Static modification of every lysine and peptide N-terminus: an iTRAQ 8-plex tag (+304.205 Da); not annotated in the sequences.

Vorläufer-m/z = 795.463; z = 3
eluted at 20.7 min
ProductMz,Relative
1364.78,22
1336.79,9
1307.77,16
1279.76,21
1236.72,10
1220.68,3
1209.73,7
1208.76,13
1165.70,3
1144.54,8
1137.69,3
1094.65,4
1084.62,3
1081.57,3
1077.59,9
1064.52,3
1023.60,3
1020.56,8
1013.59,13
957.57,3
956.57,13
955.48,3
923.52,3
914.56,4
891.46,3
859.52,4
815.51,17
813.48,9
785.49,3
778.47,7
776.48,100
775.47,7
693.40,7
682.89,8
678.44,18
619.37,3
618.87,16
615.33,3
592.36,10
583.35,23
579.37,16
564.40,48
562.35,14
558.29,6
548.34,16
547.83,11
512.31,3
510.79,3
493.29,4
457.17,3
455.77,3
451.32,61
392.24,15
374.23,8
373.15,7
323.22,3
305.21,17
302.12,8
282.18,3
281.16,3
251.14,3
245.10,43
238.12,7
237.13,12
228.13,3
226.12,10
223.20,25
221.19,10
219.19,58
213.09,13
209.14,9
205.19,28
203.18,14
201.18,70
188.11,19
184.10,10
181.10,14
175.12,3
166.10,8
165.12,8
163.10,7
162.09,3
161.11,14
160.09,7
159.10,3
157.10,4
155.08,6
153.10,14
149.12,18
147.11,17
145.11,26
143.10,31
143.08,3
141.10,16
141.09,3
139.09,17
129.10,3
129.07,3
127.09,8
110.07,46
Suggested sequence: SRPPAPLAAAAGPM[Oxidation]PDLK
ID confidence: 90%
Chemical formula: C92[13C]14H178N28[15N]2O29S | Monoisotopic mass: 2383.3507 Da | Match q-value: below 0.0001
Matched peaks:
- internal AGP, 226.12
- internal APL, 282.18
- internal GPM[Oxidation], 302.12
- cleaved tag, 305.21
- internal AGPM[Oxidation], 373.15
- b1, 392.24
- y1, 451.32
- b6(2+), 455.77
- internal PM[Oxidation]PD, 457.17
- y6(2+), 510.79
- b7(2+), 512.31
- b8(2+), 547.83
- b2, 548.34
- y2, 564.40
- b9(2+), 583.35
- b10(2+), 618.87
- b12(2+), 682.89
- y4, 776.48
- a5, 785.49
- b5, 813.48
- y5-CH4SO, 859.52
- y5, 923.52
- y7-CH4SO, 1013.59
- y6, 1020.56
- b7, 1023.60
- y7, 1077.59
- y8-CH4SO, 1084.62
- b8, 1094.65
- b9, 1165.70
- b10, 1236.72
- a11, 1279.76
- b11, 1307.77
- a12, 1336.79
- b12, 1364.78

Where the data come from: Source organism: Acanthochromis polyacanthus. The digestion used trypsin. Instrument used: Q Exactive HF.